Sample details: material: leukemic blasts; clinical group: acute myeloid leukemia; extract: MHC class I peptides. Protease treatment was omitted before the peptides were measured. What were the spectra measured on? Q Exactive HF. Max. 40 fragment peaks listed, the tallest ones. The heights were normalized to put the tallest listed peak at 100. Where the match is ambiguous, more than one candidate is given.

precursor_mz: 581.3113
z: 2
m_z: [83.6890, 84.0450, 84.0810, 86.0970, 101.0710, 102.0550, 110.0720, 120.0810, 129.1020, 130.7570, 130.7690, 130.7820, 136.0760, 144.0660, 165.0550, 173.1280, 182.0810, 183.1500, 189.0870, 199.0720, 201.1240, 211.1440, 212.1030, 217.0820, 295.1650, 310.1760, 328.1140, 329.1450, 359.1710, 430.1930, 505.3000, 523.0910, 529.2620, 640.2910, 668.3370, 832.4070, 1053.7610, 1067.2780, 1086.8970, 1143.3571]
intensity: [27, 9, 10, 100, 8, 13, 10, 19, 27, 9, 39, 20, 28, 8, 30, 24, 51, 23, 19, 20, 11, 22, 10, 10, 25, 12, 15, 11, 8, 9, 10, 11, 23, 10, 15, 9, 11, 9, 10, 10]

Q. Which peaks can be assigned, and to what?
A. 182.0810 is y1 +Y | 295.1650 is y2 +L | 505.3000 is y4 +PL | 201.1240 is b2 +TV | 430.1930 is b4 +DN | 529.2620 is b5 +V | 640.2910 is b6-NH3 | 173.1280 is a2 | 329.1450 is int. VDN | 84.0450 is immonium Q-NH3 | 86.0970 is immonium L/I | 101.0710 is immonium Q | 136.0760 is immonium Y

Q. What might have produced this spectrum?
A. TVDNVQPLLY
Chance of being right: 0.99

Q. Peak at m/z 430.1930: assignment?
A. Peak at m/z 430.1930, assigned b4: the first 4 residues (TVDN), charge 1+.